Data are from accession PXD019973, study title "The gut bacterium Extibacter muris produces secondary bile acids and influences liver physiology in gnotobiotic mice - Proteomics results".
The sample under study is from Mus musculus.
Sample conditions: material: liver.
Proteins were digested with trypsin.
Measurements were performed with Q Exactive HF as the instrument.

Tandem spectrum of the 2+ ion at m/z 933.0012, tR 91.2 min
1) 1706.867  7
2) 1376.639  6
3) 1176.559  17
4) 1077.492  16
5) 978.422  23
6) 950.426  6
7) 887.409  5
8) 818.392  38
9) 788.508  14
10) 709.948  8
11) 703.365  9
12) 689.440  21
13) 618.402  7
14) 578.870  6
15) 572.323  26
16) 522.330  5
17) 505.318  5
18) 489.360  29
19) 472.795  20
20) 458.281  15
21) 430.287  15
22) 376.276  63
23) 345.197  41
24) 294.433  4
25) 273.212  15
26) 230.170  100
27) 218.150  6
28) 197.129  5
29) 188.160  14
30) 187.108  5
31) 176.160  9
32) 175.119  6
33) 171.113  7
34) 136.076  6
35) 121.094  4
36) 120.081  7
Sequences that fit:
1. [TMT6plex]-DLNMDC[Carbamidomethyl]VVAEIK[TMT6plex], probability 99%
Molecular formula: C74[13C]8H139N17[15N]2O25S2
Monoisotopic mass: 1863.9840 Da
Backbone bonds with an ion: 11 of 11
Residues whose order the peaks leave open: none
Identified fragments:
376.276,y1 +K[TMT6plex]
489.360,y2 +I
618.402,y3 +E
689.440,y4 +A
788.508,y5 +V
345.197,b1 +[TMT6plex]-D
458.281,b2 +L
572.323,b3 +N
703.365,b4 +M
818.392,b5 +D
978.422,b6 +C[Carbamidomethyl]
1077.492,b7 +V
1176.559,b8 +V
1376.639,b10 +AE
430.287,a2
950.426,a6
171.113,int VA
230.170,intact tag